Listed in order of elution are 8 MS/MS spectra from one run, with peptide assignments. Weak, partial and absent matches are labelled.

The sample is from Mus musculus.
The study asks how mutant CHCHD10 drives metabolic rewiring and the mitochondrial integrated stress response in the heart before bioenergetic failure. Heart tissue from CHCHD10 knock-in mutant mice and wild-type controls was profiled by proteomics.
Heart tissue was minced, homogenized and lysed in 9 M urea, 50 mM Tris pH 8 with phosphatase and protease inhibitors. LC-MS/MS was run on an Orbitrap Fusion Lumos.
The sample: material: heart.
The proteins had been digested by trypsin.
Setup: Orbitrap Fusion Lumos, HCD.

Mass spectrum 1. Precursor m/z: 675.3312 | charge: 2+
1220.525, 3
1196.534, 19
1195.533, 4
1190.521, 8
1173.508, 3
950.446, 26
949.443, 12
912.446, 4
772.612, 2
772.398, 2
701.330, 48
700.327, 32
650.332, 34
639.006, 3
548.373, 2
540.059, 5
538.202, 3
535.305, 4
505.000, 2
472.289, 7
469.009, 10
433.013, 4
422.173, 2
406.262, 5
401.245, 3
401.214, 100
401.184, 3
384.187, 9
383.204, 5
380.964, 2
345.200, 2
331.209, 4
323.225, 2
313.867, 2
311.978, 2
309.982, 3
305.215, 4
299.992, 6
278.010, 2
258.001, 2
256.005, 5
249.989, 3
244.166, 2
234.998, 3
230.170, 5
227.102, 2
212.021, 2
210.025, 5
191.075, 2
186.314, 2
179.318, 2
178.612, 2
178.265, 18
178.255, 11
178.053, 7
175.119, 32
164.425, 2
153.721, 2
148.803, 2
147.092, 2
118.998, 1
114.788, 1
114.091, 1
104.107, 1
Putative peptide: [+304.2071]-TEDPSDPER
P(correct): 0.90
Precursor mass error: +3.5 ppm
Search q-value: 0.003
From protein: Ryanodine receptor 2 (Ryr2, E9Q401)
Position in protein: 3537-3545
Taxon: Mus musculus
Measured neutral mass: 1348.648 Da
Assigned peaks:
- y3, 401.214
- b3, 650.332
- y6, 700.327
- y1, 175.119
- b6, 949.443
- y3-NH3, 384.187
- b1, 406.262
- y3-H2O, 383.204
- intact tag, 305.215
- b2, 535.305
- internal PE, 227.102

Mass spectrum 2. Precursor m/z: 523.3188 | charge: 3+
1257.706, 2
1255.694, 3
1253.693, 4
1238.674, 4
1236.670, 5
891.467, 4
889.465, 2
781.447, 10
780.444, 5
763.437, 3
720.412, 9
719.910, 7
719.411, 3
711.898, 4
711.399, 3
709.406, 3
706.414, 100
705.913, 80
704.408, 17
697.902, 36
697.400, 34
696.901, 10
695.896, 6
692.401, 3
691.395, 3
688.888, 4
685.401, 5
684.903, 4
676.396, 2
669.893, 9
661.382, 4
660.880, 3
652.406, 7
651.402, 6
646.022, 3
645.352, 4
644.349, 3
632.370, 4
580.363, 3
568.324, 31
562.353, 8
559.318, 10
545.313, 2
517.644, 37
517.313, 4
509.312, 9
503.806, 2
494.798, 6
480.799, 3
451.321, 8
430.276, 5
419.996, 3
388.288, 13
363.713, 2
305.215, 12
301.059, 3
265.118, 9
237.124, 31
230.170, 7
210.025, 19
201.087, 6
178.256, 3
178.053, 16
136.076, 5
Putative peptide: [+304.2071]-RRIEEEK[+304.2071]
P(correct): 0.45
Also possible: [+304.2071]-RRLEEEK[+304.2071] (0.45)
Measured neutral mass: 1566.935 Da
Assigned peaks, assuming the first:
- precursor-NH3+++, 517.644
- intact tag, 305.215
- b6++, 559.318
- y1, 451.321
- y2-H2O, 562.353
- b5++, 494.798
- b4++, 430.276
- precursor-H2O+++, 517.313
- y3, 709.406
- y2, 580.363
- y3-H2O, 691.395
- y6-H2O++, 545.313

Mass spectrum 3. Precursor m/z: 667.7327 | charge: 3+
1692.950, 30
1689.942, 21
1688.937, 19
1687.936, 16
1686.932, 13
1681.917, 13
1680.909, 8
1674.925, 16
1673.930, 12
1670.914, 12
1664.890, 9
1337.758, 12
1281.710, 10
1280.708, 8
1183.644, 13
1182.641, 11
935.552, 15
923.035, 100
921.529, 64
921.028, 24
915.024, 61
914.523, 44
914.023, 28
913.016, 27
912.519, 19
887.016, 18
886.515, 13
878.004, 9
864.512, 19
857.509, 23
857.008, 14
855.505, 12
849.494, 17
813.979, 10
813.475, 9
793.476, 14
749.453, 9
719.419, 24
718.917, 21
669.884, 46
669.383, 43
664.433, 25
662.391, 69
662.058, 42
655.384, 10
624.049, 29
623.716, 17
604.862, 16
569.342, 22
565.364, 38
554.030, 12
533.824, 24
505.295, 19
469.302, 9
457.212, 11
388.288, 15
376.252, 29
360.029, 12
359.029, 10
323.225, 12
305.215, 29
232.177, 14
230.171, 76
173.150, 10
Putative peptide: [+304.2071]-AEK[+304.2071]EAAEVK[+304.2071]N
P(correct): 0.99
Precursor mass error: +1.9 ppm
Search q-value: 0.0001
From protein: Mitochondrial proton/calcium exchanger protein (Letm1, Q9Z2I0)
Position in protein: 729-738
Taxon: Mus musculus
Measured neutral mass: 2000.176 Da
Assigned peaks:
- precursor-NH3+++ isotope, 662.391
- b7++ isotope, 669.884
- b7++, 669.383
- precursor-NH3+++, 662.058
- y2, 565.364
- b1, 376.252
- intact tag, 305.215
- y3, 664.433
- b8++ isotope, 719.419
- b4++, 533.824
- b5++, 569.342
- b8++, 718.917
- y5, 864.512
- b2, 505.295
- b6++, 604.862
- y6, 935.552
- y4, 793.476
- b7, 1337.758
- y9++ isotope, 813.979
- b3++, 469.302
- y9++, 813.475

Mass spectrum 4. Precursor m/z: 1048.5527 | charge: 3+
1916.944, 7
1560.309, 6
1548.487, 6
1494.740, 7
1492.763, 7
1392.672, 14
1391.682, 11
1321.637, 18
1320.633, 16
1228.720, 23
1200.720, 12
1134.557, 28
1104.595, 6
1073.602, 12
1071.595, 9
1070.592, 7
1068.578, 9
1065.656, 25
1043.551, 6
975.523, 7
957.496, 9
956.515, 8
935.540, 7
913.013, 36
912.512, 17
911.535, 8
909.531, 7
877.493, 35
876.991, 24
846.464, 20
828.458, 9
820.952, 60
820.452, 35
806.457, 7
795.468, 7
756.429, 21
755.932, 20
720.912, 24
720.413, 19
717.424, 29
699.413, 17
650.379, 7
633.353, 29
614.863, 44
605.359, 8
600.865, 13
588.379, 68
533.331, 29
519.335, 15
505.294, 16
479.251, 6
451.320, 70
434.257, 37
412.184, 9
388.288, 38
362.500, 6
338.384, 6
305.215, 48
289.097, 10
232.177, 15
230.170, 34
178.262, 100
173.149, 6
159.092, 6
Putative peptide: [+304.2071]-EAQK[+304.2071]YPNAELAWC[+57.0215]QEEHK[+304.2071]
P(correct): 0.99
Precursor mass error: +1.1 ppm
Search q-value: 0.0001
From protein: 2-oxoglutarate dehydrogenase complex component E1 (Ogdh, Q60597)
Position in protein: 944-961
Taxon: Mus musculus
Measured neutral mass: 3142.636 Da
Assigned peaks:
- y1, 451.320
- y2, 588.379
- b9++ isotope, 820.952
- intact tag, 305.215
- b5++, 614.863
- b1, 434.257
- b11++ isotope, 913.013
- b9++, 820.452
- b10++ isotope, 877.493
- b3, 633.353
- b4++, 533.331
- y3, 717.424
- y6, 1134.557
- b4, 1065.656
- b10++, 876.991
- b7++ isotope, 720.912
- b5, 1228.720
- b8++ isotope, 756.429
- b8++, 755.932
- y4, 846.464
- b7++, 720.413
- y7 isotope, 1321.637
- b11++, 912.512
- y3-H2O, 699.413
- b2, 505.294
- y7, 1320.633
- a5, 1200.720
- y8, 1391.682
- internal C[+57.0215]Q, 289.097
- y5-NH3, 957.496
- y4-H2O, 828.458
- internal PNAE, 412.184
- a3, 605.359
- y5-H2O, 956.515
- internal AQK[+304.2071]Y, 795.468
- imm. W, 159.092
- y5-NH3++, 479.251

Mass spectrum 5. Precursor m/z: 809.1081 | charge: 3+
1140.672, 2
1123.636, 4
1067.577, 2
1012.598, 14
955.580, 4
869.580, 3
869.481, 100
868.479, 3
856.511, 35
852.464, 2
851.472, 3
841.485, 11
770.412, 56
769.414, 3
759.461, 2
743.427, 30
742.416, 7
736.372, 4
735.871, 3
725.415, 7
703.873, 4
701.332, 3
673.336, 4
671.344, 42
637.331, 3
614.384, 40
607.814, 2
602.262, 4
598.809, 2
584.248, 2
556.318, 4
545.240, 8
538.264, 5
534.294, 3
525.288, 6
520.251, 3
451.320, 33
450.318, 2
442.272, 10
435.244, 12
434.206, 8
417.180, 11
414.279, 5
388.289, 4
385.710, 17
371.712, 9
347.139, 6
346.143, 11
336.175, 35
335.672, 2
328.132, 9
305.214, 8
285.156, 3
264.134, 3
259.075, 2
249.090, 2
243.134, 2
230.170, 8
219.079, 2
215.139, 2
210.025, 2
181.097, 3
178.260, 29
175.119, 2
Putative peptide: [+304.2071]-HNDVVPTM[+15.9949]AQGVLEYK[+304.2071]
P(correct): 0.95
Precursor mass error: +2.3 ppm
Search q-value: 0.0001
Measured neutral mass: 2424.302 Da
Assigned peaks:
- b5, 869.481
- b4, 770.412
- b3, 671.344
- y2, 614.384
- b3++, 336.175
- y4, 856.511
- y1, 451.320
- y3, 743.427
- b4++, 385.710
- y6, 1012.598
- b5++, 435.244
- internal PTM[+15.9949], 346.143
- internal PTM[+15.9949]A, 417.180
- a5, 841.485
- b1, 442.272
- internal PTM[+15.9949]-H2O, 328.132
- internal PTM[+15.9949]AQ, 545.240
- intact tag, 305.214
- y3-H2O, 725.415
- a4, 742.416
- b7-H2O++, 525.288
- internal M[+15.9949]AQ, 347.139
- a1, 414.279
- y5, 955.580
- internal PTM[+15.9949]AQG, 602.262
- b2, 556.318
- b11++ isotope, 736.372
- y7-NH3, 1123.636
- b11++, 735.871
- internal QGV, 285.156
- b5-H2O, 851.472
- b7++, 534.294
- internal M[+15.9949]A, 219.079
- b7, 1067.577
- internal LE, 243.134
- internal LE-CO, 215.139
- b8-H2O++, 598.809
- b8++, 607.814
- internal TM[+15.9949], 249.090

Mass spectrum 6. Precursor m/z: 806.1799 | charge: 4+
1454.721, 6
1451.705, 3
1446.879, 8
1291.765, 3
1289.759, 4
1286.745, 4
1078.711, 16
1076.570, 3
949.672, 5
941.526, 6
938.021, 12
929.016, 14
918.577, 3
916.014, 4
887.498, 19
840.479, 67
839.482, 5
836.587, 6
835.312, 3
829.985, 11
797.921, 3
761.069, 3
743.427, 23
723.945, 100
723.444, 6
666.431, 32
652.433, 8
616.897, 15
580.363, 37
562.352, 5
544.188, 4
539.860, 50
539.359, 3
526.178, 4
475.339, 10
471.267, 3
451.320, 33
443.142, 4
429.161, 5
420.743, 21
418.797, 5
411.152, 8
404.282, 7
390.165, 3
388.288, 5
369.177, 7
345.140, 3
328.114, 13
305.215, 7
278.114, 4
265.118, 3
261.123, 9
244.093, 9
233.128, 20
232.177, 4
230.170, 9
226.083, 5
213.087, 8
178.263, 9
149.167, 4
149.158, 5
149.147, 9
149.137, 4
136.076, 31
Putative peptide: [+304.2071]-VK[+304.2071]IEPGVDPDDTYNETPYEK[+304.2071]
P(correct): 0.99
Precursor mass error: -1.7 ppm
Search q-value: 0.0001
From protein: Aminopeptidase B (Rnpep, Q8VCT3)
Position in protein: 397-416
Taxon: Mus musculus
Measured neutral mass: 3220.690 Da
Assigned peaks:
- b8++, 723.945
- y4, 840.479
- b4++, 539.860
- y2, 580.363
- y1, 451.320
- b7++, 666.431
- imm. Y, 136.076
- y3, 743.427
- y4++, 420.743
- internal PY-CO, 233.128
- b11++, 887.498
- b4, 1078.711
- b6++, 616.897
- b12-H2O++, 929.016
- internal DPD, 328.114
- b12++, 938.021
- b10++, 829.985
- b3++, 475.339
- internal PY, 261.123
- internal NE, 244.093
- b8, 1446.879
- internal DP, 213.087
- internal PGVD, 369.177
- b1, 404.282
- intact tag, 305.215
- b2, 836.587
- y5, 941.526
- b2++, 418.797
- y2-H2O, 562.352
- internal PDDT, 429.161
- internal NE-H2O, 226.083
- b3, 949.672
- internal YN, 278.114
- internal DPDD, 443.142
- internal NET, 345.140
- y5++, 471.267
- b14++, 1076.570
- internal PYE, 390.165
- internal TY, 265.118

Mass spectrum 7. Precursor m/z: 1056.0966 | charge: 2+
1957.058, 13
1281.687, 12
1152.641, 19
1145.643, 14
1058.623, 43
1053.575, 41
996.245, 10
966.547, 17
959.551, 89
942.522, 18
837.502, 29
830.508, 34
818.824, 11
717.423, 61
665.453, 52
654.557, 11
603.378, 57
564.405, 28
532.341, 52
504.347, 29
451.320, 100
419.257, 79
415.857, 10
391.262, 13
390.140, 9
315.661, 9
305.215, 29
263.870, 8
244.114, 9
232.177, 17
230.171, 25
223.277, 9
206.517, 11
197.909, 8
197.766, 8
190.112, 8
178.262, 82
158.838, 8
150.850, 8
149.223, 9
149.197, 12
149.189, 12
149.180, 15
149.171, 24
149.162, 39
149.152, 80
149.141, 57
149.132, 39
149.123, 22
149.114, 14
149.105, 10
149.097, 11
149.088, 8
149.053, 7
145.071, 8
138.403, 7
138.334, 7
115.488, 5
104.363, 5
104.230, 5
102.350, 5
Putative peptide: [+304.2071]-NLANLEVSEGDTIK[+304.2071]
P(correct): 0.99
Precursor mass error: +0.9 ppm
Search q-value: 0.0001
From protein: Titin (Ttn, A2ASS6)
Position in protein: 14257-14270
Taxon: Mus musculus
Measured neutral mass: 2110.179 Da
Assigned peaks:
- y1, 451.320
- b6, 959.551
- b1, 419.257
- b4, 717.423
- b3, 603.378
- y3, 665.453
- b2, 532.341
- b7, 1058.623
- y7, 1053.575
- b5, 830.508
- a2, 504.347
- intact tag, 305.215
- y5, 837.502
- y2, 564.405
- y8, 1152.641
- b6-NH3, 942.522
- y6, 966.547
- b8, 1145.643
- a1, 391.262
- y9, 1281.687

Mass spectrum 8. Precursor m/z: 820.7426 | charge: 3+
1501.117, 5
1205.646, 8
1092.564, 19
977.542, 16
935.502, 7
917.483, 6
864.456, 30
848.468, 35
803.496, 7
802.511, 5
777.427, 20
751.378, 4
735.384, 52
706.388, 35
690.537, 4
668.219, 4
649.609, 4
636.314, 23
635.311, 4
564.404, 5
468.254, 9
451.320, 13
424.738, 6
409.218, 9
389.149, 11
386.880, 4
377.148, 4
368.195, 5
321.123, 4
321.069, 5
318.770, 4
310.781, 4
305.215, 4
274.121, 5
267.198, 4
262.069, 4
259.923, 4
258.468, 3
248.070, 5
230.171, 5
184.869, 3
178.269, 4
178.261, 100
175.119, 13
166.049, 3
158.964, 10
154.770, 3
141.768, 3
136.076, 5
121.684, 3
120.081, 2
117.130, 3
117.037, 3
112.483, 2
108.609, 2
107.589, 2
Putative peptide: [+304.2071]-TDDVISC[+57.0215]C[+57.0215]LDLSAPSISFR
P(correct): 0.99
Precursor mass error: +2.5 ppm
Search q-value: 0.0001
From protein: Ryanodine receptor 2 (Ryr2, E9Q401)
Position in protein: 751-769
Taxon: Mus musculus
Measured neutral mass: 2459.206 Da
Assigned peaks:
- b4, 735.384
- b5, 848.468
- y6, 706.388
- y8, 864.456
- b3, 636.314
- y7, 777.427
- y10, 1092.564
- y9, 977.542
- y1, 175.119
- internal C[+57.0215]LD, 389.149
- y3, 409.218
- y11, 1205.646
- b6, 935.502
- b6-H2O, 917.483
- internal C[+57.0215]L, 274.121
- internal C[+57.0215]C[+57.0215], 321.069
- internal SC[+57.0215], 248.070
- intact tag, 305.215
- imm. F, 120.081